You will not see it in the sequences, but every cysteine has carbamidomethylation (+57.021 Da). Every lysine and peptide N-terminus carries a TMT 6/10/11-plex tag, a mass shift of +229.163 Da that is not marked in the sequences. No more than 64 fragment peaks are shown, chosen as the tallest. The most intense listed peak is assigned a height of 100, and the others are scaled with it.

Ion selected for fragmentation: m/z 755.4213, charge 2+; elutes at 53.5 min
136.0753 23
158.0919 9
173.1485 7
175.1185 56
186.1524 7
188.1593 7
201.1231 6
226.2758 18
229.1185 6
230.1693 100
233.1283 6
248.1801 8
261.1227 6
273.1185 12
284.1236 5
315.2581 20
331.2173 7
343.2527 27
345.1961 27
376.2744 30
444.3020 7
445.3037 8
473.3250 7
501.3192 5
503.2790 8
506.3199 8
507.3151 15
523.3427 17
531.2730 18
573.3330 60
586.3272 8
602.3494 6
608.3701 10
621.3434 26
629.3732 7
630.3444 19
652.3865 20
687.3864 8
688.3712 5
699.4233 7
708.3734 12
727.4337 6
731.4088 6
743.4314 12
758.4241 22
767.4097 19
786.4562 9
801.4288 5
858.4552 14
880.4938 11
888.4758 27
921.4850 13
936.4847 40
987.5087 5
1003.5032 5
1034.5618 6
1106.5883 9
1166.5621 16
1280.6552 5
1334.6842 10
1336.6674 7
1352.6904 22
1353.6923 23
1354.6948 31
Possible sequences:
* DWVLN(deam)EFK, 99%
Modifications: deamidation on N5
Calculated mass: 1508.8281 Da
Backbone bonds with an ion: 7 of 7
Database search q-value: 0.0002
Protein: Probable ATP-dependent RNA helicase DDX5 (DDX5, P17844)
Protein positions: 381-388
Taxon: Homo sapiens
Order not fixed by the main ion series: none
Annotation: 230.1693 -> tag ion, 345.1961 -> b1+, 376.2744 -> y1+, 503.2790 -> a2+, 506.3199 -> y2-NH3+, 523.3427 -> y2+, 531.2730 -> b2+, 602.3494 -> a3+, 630.3444 -> b3+, 652.3865 -> y3+, 743.4314 -> b4+, 767.4097 -> y4+, 858.4552 -> b5+, 880.4938 -> y5+, 987.5087 -> b6+

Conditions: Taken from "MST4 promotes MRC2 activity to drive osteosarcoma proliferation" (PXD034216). Sampled organism(s): Homo sapiens. Recorded for this sample: strain: SaOS-2; material: osteosarcoma cells; tmt mix: MST4 overexpression and empty vector control, three replicates each. Protease: trypsin. Setup: Orbitrap Fusion, HCD.